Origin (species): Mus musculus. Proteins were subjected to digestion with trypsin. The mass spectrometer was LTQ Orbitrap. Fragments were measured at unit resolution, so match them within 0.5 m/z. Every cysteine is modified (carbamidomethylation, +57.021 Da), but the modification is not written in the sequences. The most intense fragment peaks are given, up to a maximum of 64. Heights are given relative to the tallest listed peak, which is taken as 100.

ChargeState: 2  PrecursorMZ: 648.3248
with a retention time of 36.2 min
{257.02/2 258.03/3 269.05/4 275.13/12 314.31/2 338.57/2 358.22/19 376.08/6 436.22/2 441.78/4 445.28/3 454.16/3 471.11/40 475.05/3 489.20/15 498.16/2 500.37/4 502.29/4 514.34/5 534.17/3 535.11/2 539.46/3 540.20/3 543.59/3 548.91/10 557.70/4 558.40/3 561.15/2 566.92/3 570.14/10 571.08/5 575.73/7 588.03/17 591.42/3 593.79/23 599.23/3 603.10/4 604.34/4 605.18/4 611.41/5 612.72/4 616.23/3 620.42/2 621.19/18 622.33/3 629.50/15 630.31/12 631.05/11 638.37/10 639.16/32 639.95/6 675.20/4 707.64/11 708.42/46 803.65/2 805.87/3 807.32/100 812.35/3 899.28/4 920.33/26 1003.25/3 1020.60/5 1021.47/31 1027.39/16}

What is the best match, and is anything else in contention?
NCTIVSPDAGGAK[Label:13C(6)] (0.99)

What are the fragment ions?
807.32 → y9
708.42 → y8
471.11 → b4-H2O
639.16 → prec-H2O++
1021.47 → y11
920.33 → y10
358.22 → b3-H2O
621.19 → y7
588.03 → b5
489.20 → b4
275.13 → b2
570.14 → b5-H2O
376.08 → b3
675.20 → b6
258.03 → b2-NH3
622.33 → y7 isotope
257.02 → b2-H2O

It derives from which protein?
Ribose-phosphate pyrophosphokinase 1 (Prps1, Q9D7G0), residues 164 to 176; it is shared, with other genes numbering 2.